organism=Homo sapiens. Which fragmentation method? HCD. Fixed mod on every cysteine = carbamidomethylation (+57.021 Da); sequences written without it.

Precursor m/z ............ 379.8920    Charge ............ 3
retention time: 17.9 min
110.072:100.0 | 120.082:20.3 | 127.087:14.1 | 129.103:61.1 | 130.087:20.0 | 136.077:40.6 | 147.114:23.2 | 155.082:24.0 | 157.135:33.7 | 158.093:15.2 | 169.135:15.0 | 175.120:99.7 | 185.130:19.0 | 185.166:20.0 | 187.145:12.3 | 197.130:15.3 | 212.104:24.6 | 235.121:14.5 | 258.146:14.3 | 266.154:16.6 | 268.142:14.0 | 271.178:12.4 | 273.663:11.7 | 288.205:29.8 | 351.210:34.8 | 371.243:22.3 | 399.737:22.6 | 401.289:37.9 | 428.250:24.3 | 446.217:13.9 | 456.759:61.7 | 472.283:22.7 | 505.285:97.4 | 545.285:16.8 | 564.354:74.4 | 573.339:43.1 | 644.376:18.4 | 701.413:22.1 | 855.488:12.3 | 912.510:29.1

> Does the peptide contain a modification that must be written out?
No, none.

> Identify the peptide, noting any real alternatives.
1) KPGGPHYILR, 0.99

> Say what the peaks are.
110.07 is Imm-H | 127.09 is internal PG-CO | 136.08 is Imm-Y | 155.08 is internal PG | 158.09 is y1-NH3 | 175.12 is y1 | 212.10 is internal PGG | 235.12 is internal PH | 266.15 is b3-NH3 | 271.18 is y2-NH3 | 288.21 is y2 | 351.21 is y5++ | 399.74 is y6++ | 401.29 is y3 | 428.25 is y7++ | 446.22 is internal PGGPH | 456.76 is y8++ | 505.29 is y9++ | 564.35 is y4 | 701.41 is y5 | 855.49 is y7 | 912.51 is y8

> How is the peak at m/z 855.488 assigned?
Ion: y7. m/z: 855.488. Corresponds to the last 7 residues (GPHYILR), charge 1+.

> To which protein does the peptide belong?
Delta-1-pyrroline-5-carboxylate dehydrogenase, mitochondrial (ALDH4A1, P30038), residues 531 to 540.

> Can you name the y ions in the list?
y1, y2, y3, y4, y5, y6, y7, y8 and y9.

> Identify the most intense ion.
The peak at m/z 110.072 is the ion Imm-H, which here means the immonium ion of histidine.